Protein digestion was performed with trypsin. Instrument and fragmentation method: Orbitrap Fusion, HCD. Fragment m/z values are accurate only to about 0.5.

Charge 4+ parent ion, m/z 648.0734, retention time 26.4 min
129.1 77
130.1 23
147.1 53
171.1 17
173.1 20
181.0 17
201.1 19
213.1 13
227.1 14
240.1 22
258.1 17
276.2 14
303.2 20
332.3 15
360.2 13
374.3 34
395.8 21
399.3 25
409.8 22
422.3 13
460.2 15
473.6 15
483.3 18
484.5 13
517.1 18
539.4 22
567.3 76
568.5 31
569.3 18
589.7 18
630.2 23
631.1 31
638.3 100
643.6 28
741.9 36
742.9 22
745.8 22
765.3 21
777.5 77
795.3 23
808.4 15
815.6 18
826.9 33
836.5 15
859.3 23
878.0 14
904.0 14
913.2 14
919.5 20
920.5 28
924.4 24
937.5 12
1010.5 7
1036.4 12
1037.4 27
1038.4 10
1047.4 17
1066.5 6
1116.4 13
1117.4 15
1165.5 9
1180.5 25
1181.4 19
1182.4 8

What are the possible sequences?
REIPAPTATVASSKPSM(ox)SEDELEK, 0.99

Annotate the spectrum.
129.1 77 a1 or y1-H2O
130.1 23 ?
147.1 53 y1
171.1 17 ?
173.1 20 ?
181.0 17 ?
201.1 19 ?
213.1 13 ?
227.1 14 ?
240.1 22 ?
258.1 17 a2 or y2-H2O
276.2 14 y2
303.2 20 ?
332.3 15 ?
360.2 13 ?
374.3 34 ?
395.8 21 ?
399.3 25 b3
409.8 22 ?
422.3 13 ?
460.2 15 ?
473.6 15 ?
483.3 18 ?
484.5 13 ?
517.1 18 ?
539.4 22 ?
567.3 76 b5
568.5 31 b5 13C
569.3 18 ?
589.7 18 ?
630.2 23 ?
631.1 31 ?
638.3 100 ?
643.6 28 parent-H2O++++
741.9 36 y13++
742.9 22 ?
745.8 22 ?
765.3 21 b7
777.5 77 y14++
795.3 23 ?
808.4 15 ?
815.6 18 ?
826.9 33 y15++
836.5 15 b8
859.3 23 ?
878.0 14 ?
904.0 14 ?
913.2 14 y17++
919.5 20 b9-H2O
920.5 28 b9-NH3
924.4 24 ?
937.5 12 b9
1010.5 7 ?
1036.4 12 b20++ or b10
1037.4 27 ?
1038.4 10 ?
1047.4 17 y20++
1066.5 6 y9-NH3
1116.4 13 ?
1117.4 15 ?
1165.5 9 ?
1180.5 25 y10
1181.4 19 y10 13C
1182.4 8 ?